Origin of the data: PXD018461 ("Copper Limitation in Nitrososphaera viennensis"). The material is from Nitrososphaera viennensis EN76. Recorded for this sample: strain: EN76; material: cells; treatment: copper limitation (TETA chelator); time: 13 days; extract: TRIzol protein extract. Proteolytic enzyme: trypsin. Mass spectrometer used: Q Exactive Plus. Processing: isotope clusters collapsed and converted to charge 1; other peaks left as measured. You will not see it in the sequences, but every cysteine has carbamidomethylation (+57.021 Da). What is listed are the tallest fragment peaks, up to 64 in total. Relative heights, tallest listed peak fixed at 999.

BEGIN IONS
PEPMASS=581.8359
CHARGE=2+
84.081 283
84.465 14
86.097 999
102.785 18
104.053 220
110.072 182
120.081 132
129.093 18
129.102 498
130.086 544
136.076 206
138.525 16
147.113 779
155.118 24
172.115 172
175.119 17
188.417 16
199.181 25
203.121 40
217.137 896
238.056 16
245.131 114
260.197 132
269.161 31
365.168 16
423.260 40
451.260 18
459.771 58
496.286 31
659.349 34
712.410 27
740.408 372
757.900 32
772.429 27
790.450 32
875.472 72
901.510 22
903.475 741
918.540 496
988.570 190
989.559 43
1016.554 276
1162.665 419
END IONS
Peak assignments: 147.11: y1; 260.20: y2; 423.26: y3; 918.54: y7; 459.77: y7 2+; 245.13: b2; 740.41: b6; 903.48: b7; 1016.55: b8; 129.10: y1-H2O; 130.09: y1-NH3; 901.51: y7-NH3; 451.26: y7-NH3 2+; 217.14: a2; 988.57: a8; 1162.67: parent; 496.29: PRLE internal; 659.35: PRLEY internal; 772.43: PRLEYI internal; 84.08: imm(K-NH3); 86.10: imm(L/I); 104.05: imm(M); 136.08: imm(Y)
Interpretation: MLPRLEYIK
Est. probability: 99%
Molecular formula: C54H91N13O13S; Calculated monoisotopic mass: 1161.6580 Da; Intensity explained: 89%; Bonds covered: 4 of 8; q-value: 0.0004; Species: Nitrososphaera viennensis; Measured neutral mass: 1161.657 Da; Order taken from the database: M1-L2, P3-E6